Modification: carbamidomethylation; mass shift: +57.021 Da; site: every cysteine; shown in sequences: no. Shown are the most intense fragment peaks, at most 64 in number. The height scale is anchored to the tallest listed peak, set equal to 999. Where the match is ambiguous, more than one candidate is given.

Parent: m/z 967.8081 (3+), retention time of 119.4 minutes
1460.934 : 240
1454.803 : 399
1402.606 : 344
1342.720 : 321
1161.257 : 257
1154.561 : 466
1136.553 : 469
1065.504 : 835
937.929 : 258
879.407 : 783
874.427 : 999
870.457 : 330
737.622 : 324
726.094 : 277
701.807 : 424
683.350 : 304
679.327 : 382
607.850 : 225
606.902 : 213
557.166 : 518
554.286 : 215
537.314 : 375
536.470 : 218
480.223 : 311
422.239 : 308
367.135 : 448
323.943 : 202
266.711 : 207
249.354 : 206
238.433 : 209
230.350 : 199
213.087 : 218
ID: EKPDLNDQTLPPLNNFSVAECQLMK - 0.60 or anything else - 0.40
Measured neutral mass: 2900.402 Da
Marked peaks:
- 874.43: y15(2+)
- 1065.50: y9
- 879.41: y7
- 1136.55: b10-18
- 1154.56: b10
- 679.33: y5
- 422.24: PPLN internal
- 683.35: PPLNNF internal

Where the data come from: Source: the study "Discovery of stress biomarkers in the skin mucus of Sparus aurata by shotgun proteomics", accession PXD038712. Species: Sparus aurata. Protein digestion was performed with trypsin. Spectrometer: Q Exactive.